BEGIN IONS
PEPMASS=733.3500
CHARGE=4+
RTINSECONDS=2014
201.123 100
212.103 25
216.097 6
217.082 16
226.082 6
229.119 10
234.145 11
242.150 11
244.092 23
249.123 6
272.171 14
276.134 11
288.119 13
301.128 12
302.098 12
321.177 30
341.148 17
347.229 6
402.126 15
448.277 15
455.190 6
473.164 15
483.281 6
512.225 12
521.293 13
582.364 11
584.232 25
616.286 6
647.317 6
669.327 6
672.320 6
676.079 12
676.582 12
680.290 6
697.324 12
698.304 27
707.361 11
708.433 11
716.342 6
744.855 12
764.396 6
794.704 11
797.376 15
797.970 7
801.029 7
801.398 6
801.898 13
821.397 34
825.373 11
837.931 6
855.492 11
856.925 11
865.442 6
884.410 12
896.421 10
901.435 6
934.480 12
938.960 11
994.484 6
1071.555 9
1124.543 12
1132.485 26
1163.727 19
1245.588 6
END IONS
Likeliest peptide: DIPNENELQ[Deamidated]FQIKEC[Carbamidomethyl]HLNADTVSSK
Probability correct: 45%
Next best: DIPN[Deamidated]ENELQFQIKEC[Carbamidomethyl]HLNADTVSSK (prob. 20%); DIPNEN[Deamidated]ELQFQIKEC[Carbamidomethyl]HLNADTVSSK (prob. 20%)
Species: Homo sapiens
Observed mass: 2929.371 Da
Assignments, assuming the first: 201.12 = a2, 821.40 = y8, 321.18 = y3, 584.23 = internal PNENE, 341.15 = internal PNE, 288.12 = internal ADT, 521.29 = y5, 744.86 = y13++, 934.48 = y9, 1124.54 = y19++, 707.36 = y7, 234.15 = y2, 856.93 = y15-NH3++, 938.96 = y16++, 229.12 = b2, 1071.56 = y10, 901.44 = y23+++, 801.40 = y14++, 616.29 = y11++, 865.44 = y15++, 994.48 = y17-H2O++, 455.19 = internal PNEN, 669.33 = y17+++

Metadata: Material from Homo sapiens was analysed. Cleaved with trypsin. Frag. method: HCD.